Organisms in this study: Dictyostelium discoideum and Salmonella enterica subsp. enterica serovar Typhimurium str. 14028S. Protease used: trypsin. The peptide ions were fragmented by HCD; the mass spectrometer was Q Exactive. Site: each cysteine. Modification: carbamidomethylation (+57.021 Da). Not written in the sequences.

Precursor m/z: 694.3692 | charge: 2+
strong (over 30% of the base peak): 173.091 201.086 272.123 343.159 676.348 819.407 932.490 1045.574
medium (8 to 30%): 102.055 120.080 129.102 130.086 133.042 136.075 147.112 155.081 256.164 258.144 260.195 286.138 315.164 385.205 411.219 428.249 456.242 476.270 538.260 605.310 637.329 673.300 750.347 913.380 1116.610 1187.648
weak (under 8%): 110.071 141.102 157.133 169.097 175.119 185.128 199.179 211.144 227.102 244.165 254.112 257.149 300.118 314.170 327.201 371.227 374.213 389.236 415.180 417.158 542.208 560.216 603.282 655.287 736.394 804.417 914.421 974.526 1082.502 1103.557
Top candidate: AEAAIIE(+14.02)AESEIK 90%
Modifications: methylation on E7
Theoretical neutral mass: 1386.7242 Da
Error: -0.3 ppm
Bonds covered: 11 of 12
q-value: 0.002
Taxon: Dictyostelium discoideum
Measured neutral mass: 1386.724 Da
Residues whose order the peaks leave open: A1-E2
Interpreted peaks:
m/z 102.055: imm(E)
m/z 129.102: y1-H2O+
m/z 130.086: y1-NH3+
m/z 147.112: y1+
m/z 157.133: int(AI-CO)
m/z 173.091: a2+
m/z 185.128: int(AI)
m/z 201.086: b2+
m/z 254.112: b3-H2O+
m/z 256.164: int(AAI)
m/z 257.149: int(IE(+14.02))
m/z 260.195: y2+
m/z 272.123: b3+
m/z 315.164: a4+
m/z 343.159: b4+
m/z 371.227: y3-H2O+
m/z 385.205: int(EAAI)
m/z 389.236: y3+
m/z 417.158: int(AESE)
m/z 428.249: a5+
m/z 456.242: b5+
m/z 476.270: y4+
m/z 605.310: y5+
m/z 676.348: y6+
m/z 819.407: y7+
m/z 932.490: y8+
m/z 1045.574: y9+
m/z 1116.610: y10+
m/z 1187.648: y11+